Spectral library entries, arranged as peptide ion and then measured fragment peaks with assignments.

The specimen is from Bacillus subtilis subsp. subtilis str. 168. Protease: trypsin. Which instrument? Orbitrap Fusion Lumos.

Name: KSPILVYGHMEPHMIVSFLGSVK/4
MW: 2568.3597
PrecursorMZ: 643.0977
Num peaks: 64
178.280 100
178.285 16
280.164 6
324.229 8 int. PIL
353.627 6
445.311 6
487.927 11
497.259 16 b13^3
497.593 18 b13^3 M+1
501.952 7
503.317 7 y5
523.046 7
531.607 7
540.939 18 b14^3
548.277 6
574.966 10
578.969 10
579.635 11
580.335 6
604.325 7
605.632 7
611.991 16
628.330 18 b11^2
628.830 19 b11^2 M+1
638.425 6 b6
638.596 18 precursor-H2O^4
638.843 23 precursor-NH3^4
639.093 50 precursor-NH3^4 M+1
639.343 28 precursor-NH3^4 M+2
657.866 51 y12^2
686.876 7
716.040 9
732.405 12
737.419 26 y7
742.410 8
744.352 7
745.382 10 b13^2
746.386 13 b20^3
753.395 9
754.353 8
763.060 9
785.419 23 y21^3
785.753 48 y21^3 M+1
790.434 11
803.906 6
814.428 34 y22^3
817.734 7
836.487 37 y8
845.488 10
849.469 7
854.444 10
861.945 18
867.448 10 b15^2
949.572 19 y9
962.999 6
966.478 11 y17^2
966.980 16 y17^2 M+1
1016.011 10 y18^2
1016.516 13 y18^2 M+1
1040.518 8
1072.556 11 y19^2
1080.609 14 y10
1386.858 6
1388.272 7
Estimated confidence: near certain

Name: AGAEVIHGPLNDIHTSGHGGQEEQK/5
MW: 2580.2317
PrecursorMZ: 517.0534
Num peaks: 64
178.281 5
200.103 5 b3
201.087 3
251.150 3
258.109 5
258.145 3 y2-NH3
275.171 5 y2
300.155 3
329.146 3 b4
357.177 5
432.197 8 y12^3
469.892 20 y13^3
491.442 3 y23^5
491.643 3 y23^5 M+1
491.843 6 y23^5 M+2
502.847 4 y24^5
510.993 7
511.244 4
513.452 4 precursor-H2O^5
513.851 4
514.052 5
539.263 5
539.514 8
564.031 13
564.281 12
579.263 9 y11^2
587.796 5 b12^2
591.788 6
592.040 6
592.291 6
596.292 22
596.542 25
596.793 27
607.320 4
609.797 3
610.048 3
614.051 61
614.301 60
614.552 72
616.294 5 y17^3
623.803 5
624.052 6
624.303 7
628.306 96
628.557 98
628.807 100
634.294 3
635.301 15 y18^3
647.792 13 y12^2
675.317 3
680.987 21 y19^3
703.335 3
704.334 4 y13^2
718.682 5 y20^3
746.352 5
747.378 3
751.704 5 y21^3
775.358 9 y7
794.718 4 y22^3
818.869 4 y15^2
819.371 4 y15^2 M+1
952.447 4 y18^2
1046.526 3
1103.546 5
Estimated confidence: near certain